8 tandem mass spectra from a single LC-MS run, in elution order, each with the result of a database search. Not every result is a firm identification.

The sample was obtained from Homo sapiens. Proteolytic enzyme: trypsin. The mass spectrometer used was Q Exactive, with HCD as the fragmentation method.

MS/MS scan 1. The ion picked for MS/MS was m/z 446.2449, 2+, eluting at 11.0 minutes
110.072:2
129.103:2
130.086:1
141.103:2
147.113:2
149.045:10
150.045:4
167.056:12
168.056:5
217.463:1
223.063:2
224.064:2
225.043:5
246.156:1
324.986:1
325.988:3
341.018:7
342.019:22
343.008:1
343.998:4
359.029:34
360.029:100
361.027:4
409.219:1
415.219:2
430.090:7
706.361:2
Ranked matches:
#1 (+57.02)-KTEITDK - 25%
#2 K(+57.02)TEITDK - 10%
The site of the modification is ambiguous.
Annotated peaks (top candidate):
ion	m/z
y1-H2O+	129.103
y1+	147.113
y6+	706.361
y1-NH3+	130.086

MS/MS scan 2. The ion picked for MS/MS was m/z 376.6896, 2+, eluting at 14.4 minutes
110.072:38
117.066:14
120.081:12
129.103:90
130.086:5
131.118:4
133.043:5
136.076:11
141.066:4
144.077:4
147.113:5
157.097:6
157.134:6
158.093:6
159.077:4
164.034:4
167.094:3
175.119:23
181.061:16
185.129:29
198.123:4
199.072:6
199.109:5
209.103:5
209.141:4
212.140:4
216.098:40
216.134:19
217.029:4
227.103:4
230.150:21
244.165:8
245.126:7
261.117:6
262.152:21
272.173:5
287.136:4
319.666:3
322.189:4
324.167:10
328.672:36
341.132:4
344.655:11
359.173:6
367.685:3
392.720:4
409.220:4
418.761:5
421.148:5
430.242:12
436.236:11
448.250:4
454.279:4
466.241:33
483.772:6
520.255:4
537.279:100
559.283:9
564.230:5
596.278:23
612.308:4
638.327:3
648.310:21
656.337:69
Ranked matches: none found

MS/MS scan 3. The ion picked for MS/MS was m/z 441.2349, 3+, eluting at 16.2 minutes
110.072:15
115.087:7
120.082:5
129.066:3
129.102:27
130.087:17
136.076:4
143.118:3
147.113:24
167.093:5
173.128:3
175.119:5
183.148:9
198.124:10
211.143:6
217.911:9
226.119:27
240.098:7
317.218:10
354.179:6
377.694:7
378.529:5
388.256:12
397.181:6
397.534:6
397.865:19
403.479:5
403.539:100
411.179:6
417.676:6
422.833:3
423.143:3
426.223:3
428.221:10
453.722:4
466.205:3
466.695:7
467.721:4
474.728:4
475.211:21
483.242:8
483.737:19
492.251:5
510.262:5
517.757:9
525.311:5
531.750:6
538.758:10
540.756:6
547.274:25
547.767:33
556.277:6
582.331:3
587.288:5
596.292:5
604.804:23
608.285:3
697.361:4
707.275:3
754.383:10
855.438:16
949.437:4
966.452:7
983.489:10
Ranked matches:
#1 LPQQTGD(+57.02)HAGIK - 40%
#2 LPQQTGDH(+57.02)AGIK - 35%
The site of the modification is ambiguous.
Annotated peaks (top candidate):
ion	m/z
y11+++	403.539
y10-NH3++	547.767
PQ internal	226.119
y1-H2O+	129.102
y10-H2O++	547.274
y1+	147.113
y11++	604.804
y9-NH3++	483.737
y1-NH3+	130.087
y8+	855.438
imm(H)	110.072
y4+	388.256
PQ-CO internal	198.124
y8++	428.221
y3+	317.218
y7+	754.383
y9+	983.489
a2+	183.148
y9-H2O++	483.242
y9-NH3+	966.452
y7++	377.694
b2+	211.143
b10++	531.750
y10++	556.277
PQQ internal	354.179
y9++	492.251
y11-NH3++	596.292
y5+	525.311
b8++	467.721
y6+	697.361
AG internal	129.066

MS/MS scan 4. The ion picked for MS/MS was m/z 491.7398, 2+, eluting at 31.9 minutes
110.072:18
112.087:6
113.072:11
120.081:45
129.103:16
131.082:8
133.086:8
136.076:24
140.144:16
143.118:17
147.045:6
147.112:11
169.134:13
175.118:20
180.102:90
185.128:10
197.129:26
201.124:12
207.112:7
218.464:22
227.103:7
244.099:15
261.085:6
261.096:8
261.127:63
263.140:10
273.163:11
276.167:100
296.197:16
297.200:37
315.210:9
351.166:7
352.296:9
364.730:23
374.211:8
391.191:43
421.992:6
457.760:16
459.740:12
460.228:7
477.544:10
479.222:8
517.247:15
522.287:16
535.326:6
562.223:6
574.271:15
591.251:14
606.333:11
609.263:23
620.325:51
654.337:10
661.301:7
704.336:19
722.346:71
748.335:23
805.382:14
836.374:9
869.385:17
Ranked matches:
#1 LM(+15.99)IW(+31.99)DTR - 90%
Share of listed intensity explained: 39%
Stretches of unproven order: none
Annotated peaks:
ion	m/z
y2+	276.167
y5+	722.346
b2+	261.127
y3+	391.191
b2-CH4SO+	197.129
y4+	609.263
y1+	175.118
y5-H2O+	704.336
y6+	869.385
b4-H2O+	574.271
y6-CH4SO+	805.382
y4-H2O+	591.251
prec-CH4SO++	459.740
b3+	374.211
imm(R-NH3)	112.087

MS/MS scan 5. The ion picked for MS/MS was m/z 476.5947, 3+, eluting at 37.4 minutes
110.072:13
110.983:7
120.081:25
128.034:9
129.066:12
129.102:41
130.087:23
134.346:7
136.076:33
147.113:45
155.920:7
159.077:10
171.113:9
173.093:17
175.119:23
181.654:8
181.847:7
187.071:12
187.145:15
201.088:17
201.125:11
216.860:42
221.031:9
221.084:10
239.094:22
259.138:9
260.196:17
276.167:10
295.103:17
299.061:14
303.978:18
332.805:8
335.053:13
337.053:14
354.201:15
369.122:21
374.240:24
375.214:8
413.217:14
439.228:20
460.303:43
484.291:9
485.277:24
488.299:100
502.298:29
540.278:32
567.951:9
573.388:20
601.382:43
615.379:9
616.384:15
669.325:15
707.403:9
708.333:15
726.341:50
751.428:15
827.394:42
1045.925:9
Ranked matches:
#1 RAFIITGQ(+0.98)TYTR - 99%
Share of listed intensity explained: 43%
Organism: Homo sapiens
Stretches of unproven order: R1-F3
Annotated peaks:
ion	m/z
b4+	488.299
y6+	726.341
a4+	460.303
b5+	601.382
y7+	827.394
imm(Y)	136.076
y4+	540.278
imm(F)	120.081
y1+	175.119
y3+	439.228
a5+	573.388
y5+	669.325
y6-H2O+	708.333
y2+	276.167
y2-NH3+	259.138
b3+	375.214

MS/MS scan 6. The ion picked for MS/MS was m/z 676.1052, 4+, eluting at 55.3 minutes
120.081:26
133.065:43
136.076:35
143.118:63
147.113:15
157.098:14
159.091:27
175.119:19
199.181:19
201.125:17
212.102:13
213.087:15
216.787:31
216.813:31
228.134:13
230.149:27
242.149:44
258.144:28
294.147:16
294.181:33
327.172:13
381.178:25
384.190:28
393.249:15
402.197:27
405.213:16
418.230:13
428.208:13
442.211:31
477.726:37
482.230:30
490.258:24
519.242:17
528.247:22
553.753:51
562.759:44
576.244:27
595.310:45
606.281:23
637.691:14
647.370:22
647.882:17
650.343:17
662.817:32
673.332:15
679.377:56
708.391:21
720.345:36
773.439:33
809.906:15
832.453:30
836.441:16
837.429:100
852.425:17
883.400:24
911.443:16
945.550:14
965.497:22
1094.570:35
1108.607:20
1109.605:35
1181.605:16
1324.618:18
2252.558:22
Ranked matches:
#1 THSHSAVYATSLSPPVVEQIITSM(+15.99)K as its M+2 isotope - 99%
Share of listed intensity explained: 41%
Organism: Homo sapiens
Stretches of unproven order: T1-V7, S11-S13, P14-V17
Annotated peaks:
ion	m/z
y12++	679.377
y5+	595.310
b11-H2O++	562.759
b9++	477.726
b7+	720.345
imm(Y)	136.076
PPV internal	294.181
b13-H2O++	662.817
b8++	442.211
y4+	482.230
SAV internal	258.144
y2-CH4SO+	230.149
y3+	381.178
b8+	883.400
y12-CH4SO++	647.370
y8+	965.497
b10++	528.247
y6+	708.391
b13-H2O+	1324.618
b10-H2O++	519.242
y2+	294.147
AVYA internal	405.213
y7+	836.441
y1+	147.113
PPVV internal	393.249
y4-CH4SO+	418.230

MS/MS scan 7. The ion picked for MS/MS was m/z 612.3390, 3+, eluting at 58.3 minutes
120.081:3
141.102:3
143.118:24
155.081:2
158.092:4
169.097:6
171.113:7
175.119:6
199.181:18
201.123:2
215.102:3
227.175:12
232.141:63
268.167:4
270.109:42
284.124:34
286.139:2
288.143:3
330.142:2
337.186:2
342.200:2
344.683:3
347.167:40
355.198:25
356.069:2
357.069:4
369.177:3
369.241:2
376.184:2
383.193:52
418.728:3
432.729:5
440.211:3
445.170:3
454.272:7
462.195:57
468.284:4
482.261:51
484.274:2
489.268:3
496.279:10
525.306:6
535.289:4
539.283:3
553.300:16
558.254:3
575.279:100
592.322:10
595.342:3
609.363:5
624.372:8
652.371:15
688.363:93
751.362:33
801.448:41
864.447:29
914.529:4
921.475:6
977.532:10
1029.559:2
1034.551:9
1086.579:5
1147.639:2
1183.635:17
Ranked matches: no peptide assigned

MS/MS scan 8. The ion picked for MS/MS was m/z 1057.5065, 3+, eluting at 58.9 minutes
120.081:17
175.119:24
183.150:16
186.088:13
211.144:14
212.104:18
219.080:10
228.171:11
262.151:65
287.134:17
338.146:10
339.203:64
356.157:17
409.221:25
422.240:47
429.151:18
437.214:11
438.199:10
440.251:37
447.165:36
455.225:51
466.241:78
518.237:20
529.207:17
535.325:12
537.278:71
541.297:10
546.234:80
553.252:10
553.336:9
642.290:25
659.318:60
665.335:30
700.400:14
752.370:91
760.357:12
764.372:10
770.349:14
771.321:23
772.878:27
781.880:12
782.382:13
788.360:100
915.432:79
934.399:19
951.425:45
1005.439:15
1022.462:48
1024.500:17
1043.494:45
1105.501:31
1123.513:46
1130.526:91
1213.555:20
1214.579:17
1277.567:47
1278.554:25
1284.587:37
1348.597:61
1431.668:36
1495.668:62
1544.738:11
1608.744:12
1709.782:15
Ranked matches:
#1 (+57.02)-AGTC(+57.02)VLEYATPLQTLFAM(+15.99)SQYSQAGFSR - 60%
Annotated peaks:
ion	m/z
b7+	788.360
y7+	752.370
y10+	1130.526
b5+	546.234
y8+	915.432
y4+	466.241
y5+	537.278
y2+	262.151
PLQ internal	339.203
y13+	1495.668
y12+	1348.597
b6+	659.318
b9+	1022.462
y11+	1277.567
b10+	1123.513
y9+	1043.494
b8+	951.425
TPLQ internal	440.251
y13-CH4SO+	1431.668
b4+	447.165
b10-H2O+	1105.501
y6+	665.335
y3+	409.221
y1+	175.119
a5+	518.237
y11-CH4SO+	1213.555
b4-H2O+	429.151
imm(F)	120.081
y18++	1024.500
b3+	287.134
PL-CO internal	183.150
y15+	1709.782
b7-H2O+	770.349
PLQTLF internal	700.400
PL internal	211.144
b2+	186.088
y14+	1608.744
b14-H2O+	1544.738
AM(+15.99) internal	219.080
PLQTL internal	553.336